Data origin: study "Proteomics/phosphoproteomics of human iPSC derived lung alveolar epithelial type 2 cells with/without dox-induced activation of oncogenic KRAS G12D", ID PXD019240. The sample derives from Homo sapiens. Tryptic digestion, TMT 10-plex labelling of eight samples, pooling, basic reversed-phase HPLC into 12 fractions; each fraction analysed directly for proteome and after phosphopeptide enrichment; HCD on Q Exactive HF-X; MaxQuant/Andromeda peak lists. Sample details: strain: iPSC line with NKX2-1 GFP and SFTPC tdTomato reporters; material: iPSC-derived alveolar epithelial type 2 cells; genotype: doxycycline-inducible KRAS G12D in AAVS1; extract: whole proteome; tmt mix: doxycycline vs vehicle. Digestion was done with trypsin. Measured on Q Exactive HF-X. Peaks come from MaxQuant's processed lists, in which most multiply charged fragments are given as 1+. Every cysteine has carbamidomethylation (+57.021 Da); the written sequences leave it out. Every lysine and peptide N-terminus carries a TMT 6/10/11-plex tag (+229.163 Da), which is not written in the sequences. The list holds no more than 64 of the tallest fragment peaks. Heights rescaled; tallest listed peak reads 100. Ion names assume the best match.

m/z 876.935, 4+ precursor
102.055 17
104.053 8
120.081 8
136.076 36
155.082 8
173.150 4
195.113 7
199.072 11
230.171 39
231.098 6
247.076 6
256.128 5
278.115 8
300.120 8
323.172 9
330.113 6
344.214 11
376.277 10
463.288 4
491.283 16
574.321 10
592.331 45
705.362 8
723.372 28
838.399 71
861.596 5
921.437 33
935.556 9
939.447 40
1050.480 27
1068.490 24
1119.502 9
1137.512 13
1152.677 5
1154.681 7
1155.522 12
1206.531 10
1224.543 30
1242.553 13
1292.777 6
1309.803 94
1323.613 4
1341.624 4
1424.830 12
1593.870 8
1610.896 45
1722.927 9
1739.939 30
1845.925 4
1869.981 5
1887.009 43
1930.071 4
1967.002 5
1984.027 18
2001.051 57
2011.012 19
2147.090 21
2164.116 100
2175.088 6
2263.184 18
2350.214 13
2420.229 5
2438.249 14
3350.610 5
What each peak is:
- 102.06: immonium E
- 104.05: immonium M
- 120.08: immonium F
- 136.08: immonium Y
- 230.17: whole tag
- 231.10: internal-TE
- 247.08: internal-MD
- 278.12: internal-YN
- 344.21: b1
- 376.28: y1
- 463.29: a2
- 491.28: b2
- 574.32: b3-H2O
- 592.33: b3
- 705.36: b4-H2O
- 723.37: b4
- 838.40: b5
- 861.60: y3
- 921.44: b6-H2O
- 939.45: b6
- 1050.48: b7-H2O
- 1068.49: b7
- 1137.51: b8-H2O
- 1155.52: b8
- 1224.54: b9-H2O
- 1242.55: b9
- 1292.78: y6-NH3
- 1309.80: y6
- 1323.61: b10-H2O
- 1341.62: b10
- 1424.83: y7
- 1593.87: y9-NH3
- 1610.90: y9
- 1739.94: y10
- 1869.98: y11-NH3
- 1887.01: y11
- 1984.03: y12-NH3
- 2001.05: y12
- 2147.09: y13-NH3
- 2164.12: y13
- 2263.18: y14
- 2350.21: y15
- 2420.23: y16-NH3
Proposed peptide: NFTMDTESSVYNFEGEDYREKQK, 99%
Monoisotopic mass: 3503.7123 Da
Explained intensity: 86%
Bond coverage: 18 of 22
Protein's organism: Homo sapiens
Measured neutral mass: 3503.711 Da
Order not fixed by the main ion series: G15-E16, Y18-E20, K21-Q22